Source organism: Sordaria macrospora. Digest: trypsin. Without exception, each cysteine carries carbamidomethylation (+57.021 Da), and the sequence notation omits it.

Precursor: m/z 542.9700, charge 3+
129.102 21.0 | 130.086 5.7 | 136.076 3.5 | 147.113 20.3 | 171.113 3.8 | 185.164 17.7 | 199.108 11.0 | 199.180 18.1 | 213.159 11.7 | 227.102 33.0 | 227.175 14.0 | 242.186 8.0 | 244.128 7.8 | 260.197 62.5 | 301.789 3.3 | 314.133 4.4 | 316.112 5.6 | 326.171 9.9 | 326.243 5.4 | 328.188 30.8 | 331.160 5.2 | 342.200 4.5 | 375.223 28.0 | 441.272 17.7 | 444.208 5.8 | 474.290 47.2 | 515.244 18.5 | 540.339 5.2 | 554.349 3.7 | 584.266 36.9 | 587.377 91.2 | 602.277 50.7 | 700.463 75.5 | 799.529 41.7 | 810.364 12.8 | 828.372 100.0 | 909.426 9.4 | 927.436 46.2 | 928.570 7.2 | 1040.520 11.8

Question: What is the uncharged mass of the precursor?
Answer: 1625.888 Da, obtained as 3 × (m/z − 1.00728).

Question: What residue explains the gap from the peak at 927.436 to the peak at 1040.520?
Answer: The separation is 113.084, consistent with leucine or isoleucine (L/I) at residue mass 113.084.

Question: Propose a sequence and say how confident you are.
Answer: KDEAASPEVIIVDLK, probability 99%

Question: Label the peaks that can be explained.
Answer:
129.10 y1-H2O
130.09 y1-NH3
147.11 y1
185.16 internal-VI-CO
199.18 internal-II-CO
213.16 internal-VI
227.10 b2-NH3
227.18 internal-II
242.19 y2-H2O
244.13 b2
260.20 y2
314.13 internal-SPE
316.11 internal-DEA
326.17 internal-PEV
326.24 internal-VII
328.19 internal-IVD
342.20 internal-EVI
375.22 y3
441.27 internal-IIVD
444.21 b4
474.29 y4
515.24 b5
584.27 b6-H2O
587.38 y5
602.28 b6
700.46 y6
799.53 y7
810.36 b8-H2O
828.37 b8
909.43 b9-H2O
927.44 b9
928.57 y8
1040.52 b10

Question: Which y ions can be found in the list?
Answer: y1, y2, y3, y4, y5, y6, y7 and y8.

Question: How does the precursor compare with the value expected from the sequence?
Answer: Expected m/z 542.9698; deviation +0.3 ppm.

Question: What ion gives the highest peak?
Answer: The signal at m/z 828.372 is annotated b8: the first 8 residues (KDEAASPE), charge 1+.

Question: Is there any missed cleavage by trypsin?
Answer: Total missed: 1 (after K1).